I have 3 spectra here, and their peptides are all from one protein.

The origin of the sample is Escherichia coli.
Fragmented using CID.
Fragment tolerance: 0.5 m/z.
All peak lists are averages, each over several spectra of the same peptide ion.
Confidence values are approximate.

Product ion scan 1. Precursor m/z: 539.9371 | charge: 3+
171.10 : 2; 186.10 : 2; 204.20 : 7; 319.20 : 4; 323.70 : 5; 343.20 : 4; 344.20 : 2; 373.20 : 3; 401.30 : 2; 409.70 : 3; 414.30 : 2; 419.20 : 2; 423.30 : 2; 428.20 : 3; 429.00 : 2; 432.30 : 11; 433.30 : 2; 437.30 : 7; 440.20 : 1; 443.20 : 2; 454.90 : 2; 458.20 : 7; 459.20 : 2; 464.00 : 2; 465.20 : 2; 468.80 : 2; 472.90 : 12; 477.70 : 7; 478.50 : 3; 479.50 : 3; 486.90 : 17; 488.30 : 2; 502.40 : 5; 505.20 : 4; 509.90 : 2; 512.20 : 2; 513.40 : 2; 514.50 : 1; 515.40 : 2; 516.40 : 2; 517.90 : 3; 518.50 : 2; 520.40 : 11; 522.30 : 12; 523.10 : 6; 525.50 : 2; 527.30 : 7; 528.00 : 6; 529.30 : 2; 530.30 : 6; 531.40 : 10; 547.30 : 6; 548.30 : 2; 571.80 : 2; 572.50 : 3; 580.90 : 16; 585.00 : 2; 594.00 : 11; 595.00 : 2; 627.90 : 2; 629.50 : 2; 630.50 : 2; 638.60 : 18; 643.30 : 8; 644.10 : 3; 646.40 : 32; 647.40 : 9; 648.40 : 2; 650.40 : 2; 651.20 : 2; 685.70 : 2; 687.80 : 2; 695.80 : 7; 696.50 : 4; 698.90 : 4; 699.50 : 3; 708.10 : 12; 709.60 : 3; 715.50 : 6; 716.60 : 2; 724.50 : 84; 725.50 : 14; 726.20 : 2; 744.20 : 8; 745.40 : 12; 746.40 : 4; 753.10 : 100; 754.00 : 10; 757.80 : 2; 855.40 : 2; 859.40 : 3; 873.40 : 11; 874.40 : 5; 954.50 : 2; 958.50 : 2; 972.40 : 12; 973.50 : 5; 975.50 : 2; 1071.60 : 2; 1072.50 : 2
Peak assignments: 204.20: y2 +GK, 319.20: y3 +D, 432.30: y4 +I, 547.30: y5 +D, 646.40: y6 +V, 745.40: y7 +V, 975.50: y9 +TE, 580.90: y11^2+ +GK, 638.60: y12^2+ +D, 695.80: y13^2+ +D, 724.50: y14^2+ +G, 753.10: y15^2+ +G, 343.20: b4, 458.20: b5 +D, 643.30: b7 +GK, 873.40: b9 +TE, 972.40: b10 +V, 486.90: b10^2+, 1071.60: b11 +V, 594.00: b12^2+ +D, 650.40: b13^2+ +I, 708.10: b14^2+ +D, 529.30: y5-H2O, 744.20: b8 or y15-H2O^2+, 433.30: y4 iso1, 459.20: b5 iso1, 548.30: y5 iso1, 647.40: y6 iso1, 746.40: y7 iso1, 973.50: b10 iso1, 1072.50: b11 iso1
ID: LGGDDGKTEVVDIDGK
Confidence in the match: secure

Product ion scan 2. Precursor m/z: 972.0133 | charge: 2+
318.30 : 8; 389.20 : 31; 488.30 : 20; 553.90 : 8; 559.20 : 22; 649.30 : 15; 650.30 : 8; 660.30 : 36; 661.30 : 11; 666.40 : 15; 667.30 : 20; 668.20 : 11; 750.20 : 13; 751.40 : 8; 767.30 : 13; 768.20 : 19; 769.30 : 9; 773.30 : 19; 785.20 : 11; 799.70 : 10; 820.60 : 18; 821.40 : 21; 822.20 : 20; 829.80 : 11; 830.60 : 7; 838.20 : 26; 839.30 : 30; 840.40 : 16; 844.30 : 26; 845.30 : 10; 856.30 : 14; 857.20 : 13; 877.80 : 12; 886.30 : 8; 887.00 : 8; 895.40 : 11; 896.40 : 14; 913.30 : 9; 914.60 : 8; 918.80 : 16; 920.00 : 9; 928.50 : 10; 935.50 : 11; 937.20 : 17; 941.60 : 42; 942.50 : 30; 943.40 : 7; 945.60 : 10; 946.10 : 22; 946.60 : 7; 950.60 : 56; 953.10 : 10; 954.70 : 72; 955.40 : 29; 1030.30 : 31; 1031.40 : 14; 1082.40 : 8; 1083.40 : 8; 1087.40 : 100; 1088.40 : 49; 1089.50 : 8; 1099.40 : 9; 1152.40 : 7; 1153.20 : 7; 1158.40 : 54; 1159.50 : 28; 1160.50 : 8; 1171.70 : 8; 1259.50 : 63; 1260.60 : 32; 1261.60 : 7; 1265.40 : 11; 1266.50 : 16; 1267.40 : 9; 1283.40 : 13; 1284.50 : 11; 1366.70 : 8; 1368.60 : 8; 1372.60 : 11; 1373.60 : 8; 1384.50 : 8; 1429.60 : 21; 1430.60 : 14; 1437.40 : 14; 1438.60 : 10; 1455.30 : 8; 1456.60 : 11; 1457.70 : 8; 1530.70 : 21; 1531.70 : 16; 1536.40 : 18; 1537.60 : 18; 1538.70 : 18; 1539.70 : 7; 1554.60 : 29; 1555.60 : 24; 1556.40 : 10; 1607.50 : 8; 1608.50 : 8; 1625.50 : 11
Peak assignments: 389.20: y4, 559.20: y6 +AV, 660.30: y7 +T, 773.30: y8 +L, 844.30: y9 +A, 1030.30: y11 +GE, 1087.40: y12 +G, 1158.40: y13 +A, 1259.50: y14 +T, 1372.60: y15 +L, 1429.60: y16 +G, 1530.70: y17 +T, 829.80: y18^2+ +Q, 886.30: y19^2+ +L, 785.20: b8, 856.30: b9 +A, 913.30: b10 +G, 1099.40: b12 +GE, 1283.40: b14 +AL, 1384.50: b15 +T, 1554.60: b17 +AV, 955.40: y10-H2O, 767.30: b8-H2O, 768.20: b8-NH3, 838.20: b9-H2O, 839.30: b9-NH3, 895.40: b10-H2O, 1082.40: b12-NH3, 1152.40: b13-H2O, 1265.40: b14-H2O, 1266.50: b14-NH3, 1537.60: b17-NH3, 661.30: y7 iso1, 769.30: b8-NH3 iso1, 840.40: b9-NH3 iso1, 845.30: y9 iso1, 1031.40: y11 iso1, 1088.40: y12 iso1, 1159.50: y13 iso1, 1260.60: y14 iso1, 1267.40: b14-NH3 iso1, 1284.50: b14 iso1, 1373.60: y15 iso1, 1430.60: y16 iso1, 1531.70: y17 iso1, 1538.70: b17-NH3 iso1, 1555.60: b17 iso1
ID: GNLQTGLTAGGEALTAVANGK
Confidence in the match: secure

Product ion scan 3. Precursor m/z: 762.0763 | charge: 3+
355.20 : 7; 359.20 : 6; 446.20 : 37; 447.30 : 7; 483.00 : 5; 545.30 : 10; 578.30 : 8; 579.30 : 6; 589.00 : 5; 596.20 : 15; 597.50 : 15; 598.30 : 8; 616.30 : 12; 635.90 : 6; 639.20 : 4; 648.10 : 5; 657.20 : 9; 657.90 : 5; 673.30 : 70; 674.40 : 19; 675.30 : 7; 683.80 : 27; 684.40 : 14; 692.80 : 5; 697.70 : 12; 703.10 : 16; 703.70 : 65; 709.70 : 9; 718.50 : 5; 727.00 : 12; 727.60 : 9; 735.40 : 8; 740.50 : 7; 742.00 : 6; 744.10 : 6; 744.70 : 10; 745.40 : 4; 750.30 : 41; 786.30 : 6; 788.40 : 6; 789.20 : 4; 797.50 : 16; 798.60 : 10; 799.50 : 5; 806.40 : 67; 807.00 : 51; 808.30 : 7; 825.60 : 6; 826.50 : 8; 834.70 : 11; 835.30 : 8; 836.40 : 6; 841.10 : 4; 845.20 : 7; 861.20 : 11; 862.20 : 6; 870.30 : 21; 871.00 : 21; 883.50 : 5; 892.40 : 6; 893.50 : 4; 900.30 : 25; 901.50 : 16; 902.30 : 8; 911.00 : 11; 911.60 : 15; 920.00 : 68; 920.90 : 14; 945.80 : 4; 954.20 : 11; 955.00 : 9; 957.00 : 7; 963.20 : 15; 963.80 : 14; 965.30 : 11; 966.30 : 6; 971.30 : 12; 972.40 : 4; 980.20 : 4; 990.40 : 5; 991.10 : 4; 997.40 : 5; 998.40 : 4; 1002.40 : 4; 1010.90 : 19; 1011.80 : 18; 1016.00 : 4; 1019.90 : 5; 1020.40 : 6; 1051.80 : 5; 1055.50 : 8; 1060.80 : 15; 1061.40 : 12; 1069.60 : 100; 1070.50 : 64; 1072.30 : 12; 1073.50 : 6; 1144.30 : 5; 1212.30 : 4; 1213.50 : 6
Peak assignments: 359.20: y3 +LVK, 446.20: y4 +S, 545.30: y5 +V, 616.30: y6 +A, 673.30: y7 +G, 786.30: y8 +L, 900.30: y9 +N, 971.30: y10 +A, 965.30: y20^2+, 355.20: b4, 596.20: b6 +QI, 997.40: b10, 657.20: b14^2+, 750.30: b16^2+ +AN, 806.40: b17^2+ +L, 834.70: b18^2+ +G, 870.30: b19^2+ +A, 920.00: b20^2+ +V, 963.80: b21^2+ +S, 1069.60: b23^2+ +LV, 578.30: b6-H2O, 808.30: b8-NH3, 683.80: b15-H2O^2+, 911.00: b20-H2O^2+, 1010.90: b22-H2O^2+, 447.30: y4 iso1, 674.40: y7 iso1, 972.40: y10 iso1
ID: GTPVQIDNTAGSATANLGAVSLVK
Confidence in the match: secure

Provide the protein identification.
Flagellin (fliC, P04949).

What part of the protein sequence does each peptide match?
GTPVQIDNTAGSATANLGAVSLVK (283-306), LGGDDGKTEVVDIDGK (361-376), GNLQTGLTAGGEALTAVANGK (386-406).

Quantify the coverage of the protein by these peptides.
61 of the 498 residues, or 12%.